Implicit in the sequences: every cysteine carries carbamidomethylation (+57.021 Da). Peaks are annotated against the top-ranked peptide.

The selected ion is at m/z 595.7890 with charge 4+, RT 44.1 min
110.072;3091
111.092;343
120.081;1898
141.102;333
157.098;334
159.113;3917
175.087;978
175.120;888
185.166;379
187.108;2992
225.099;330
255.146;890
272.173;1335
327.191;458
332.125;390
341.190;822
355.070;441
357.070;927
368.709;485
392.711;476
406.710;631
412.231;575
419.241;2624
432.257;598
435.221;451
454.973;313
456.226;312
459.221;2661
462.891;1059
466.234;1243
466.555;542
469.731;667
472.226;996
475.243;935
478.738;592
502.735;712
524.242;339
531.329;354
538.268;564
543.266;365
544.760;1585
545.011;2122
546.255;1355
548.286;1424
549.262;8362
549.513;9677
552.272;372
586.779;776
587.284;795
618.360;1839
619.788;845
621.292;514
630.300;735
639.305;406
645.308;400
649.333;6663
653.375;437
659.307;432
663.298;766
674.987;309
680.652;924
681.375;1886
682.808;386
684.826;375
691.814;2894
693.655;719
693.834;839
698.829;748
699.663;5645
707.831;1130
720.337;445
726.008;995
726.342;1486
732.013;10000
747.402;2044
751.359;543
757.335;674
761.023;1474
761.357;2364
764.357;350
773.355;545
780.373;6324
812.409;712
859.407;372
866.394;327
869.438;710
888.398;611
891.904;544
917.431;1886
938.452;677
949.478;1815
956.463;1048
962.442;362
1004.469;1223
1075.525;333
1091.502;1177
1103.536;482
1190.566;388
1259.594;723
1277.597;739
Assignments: 175.12 = y1, 272.17 = y2, 419.24 = y3, 548.29 = y4, 649.33 = y5, 780.37 = y6, 917.43 = y7, 459.22 = y7++, 1004.47 = y8, 502.74 = y8++, 1091.50 = y9, 546.26 = y9++, 619.79 = y10++, 663.30 = y11++, 691.81 = y12++, 757.34 = y13++, 891.90 = y16++, 680.65 = y18+++, 699.66 = y19+++, 732.01 = y20+++, 549.26 = y20++++, 761.02 = y21+++, 187.11 = b2, 255.15 = y2-NH3, 682.81 = y12-H2O++, 159.11 = a2, 1190.57 = parent++, 225.10 = SH internal, 412.23 = PGTR internal, 110.07 = imm. H, 120.08 = imm. F, 549.51 = y20++++ M+1, 761.36 = y21+++ M+1
Match: VSPGTRPTAMGSFSSHMTEFPR
Conf.: 99%
Modifications: none | Formula: C102H158N30O32S2 | Monoisotopic mass: 2379.1100 Da | Mass error: +7.1 ppm | Stretches of unproven order: T5-R6, P7-A9

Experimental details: The sample material stems from Homo sapiens. Cleavage enzyme: trypsin. The peptide ions were fragmented by HCD.